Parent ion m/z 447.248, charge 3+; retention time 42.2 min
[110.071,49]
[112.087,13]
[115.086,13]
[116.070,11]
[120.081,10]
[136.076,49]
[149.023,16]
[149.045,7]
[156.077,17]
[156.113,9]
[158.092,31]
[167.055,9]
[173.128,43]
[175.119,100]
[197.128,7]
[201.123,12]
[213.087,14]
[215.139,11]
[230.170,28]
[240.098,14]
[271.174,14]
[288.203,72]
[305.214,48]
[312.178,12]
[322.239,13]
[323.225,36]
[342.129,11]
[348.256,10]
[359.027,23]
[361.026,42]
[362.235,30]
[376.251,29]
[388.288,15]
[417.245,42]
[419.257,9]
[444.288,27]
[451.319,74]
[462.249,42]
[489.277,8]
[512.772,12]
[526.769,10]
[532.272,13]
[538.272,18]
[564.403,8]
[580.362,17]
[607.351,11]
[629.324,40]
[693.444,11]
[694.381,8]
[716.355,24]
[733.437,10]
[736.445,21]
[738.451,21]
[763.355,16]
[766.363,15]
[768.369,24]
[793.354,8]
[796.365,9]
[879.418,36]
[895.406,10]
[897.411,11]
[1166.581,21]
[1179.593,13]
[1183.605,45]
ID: [TMTpro]-RYSPDELR, 99%
Mods: a TMTpro tag on the N-terminus
Formula: C52[13C]7H95N15[15N]2O18
Monoisotopic mass: 1338.7217 Da
Explained intensity: 39%
Bonds covered: 7 of 7
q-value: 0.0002
From protein: PHD finger protein 10 (Phf10, Q9D8M7)
Order not fixed by the main ion series: none
Annotated peaks: R-NH3 immonium = 112.087, Y immonium = 136.076, y(1)-NH3 = 158.092, y(1) = 175.119, y(2)-NH3 = 271.174, y(2) = 288.203, whole tag = 305.214, int(PDE) = 342.129, y(3) = 417.245, b(5)++ = 462.249, b(6)++ = 526.769, y(4) = 532.272, b(2)-NH3 = 607.351, y(5) = 629.324, b(3)-NH3 = 694.381, y(6) = 716.355, y(7) = 879.418

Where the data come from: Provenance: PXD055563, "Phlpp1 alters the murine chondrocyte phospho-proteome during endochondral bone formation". The origin of the sample is Mus musculus. Experimental condition: material: chondrocytes; extract: total protein (unenriched); fraction: 07. Enzymatic digestion was performed using trypsin. The measurements were made on Orbitrap Fusion Lumos.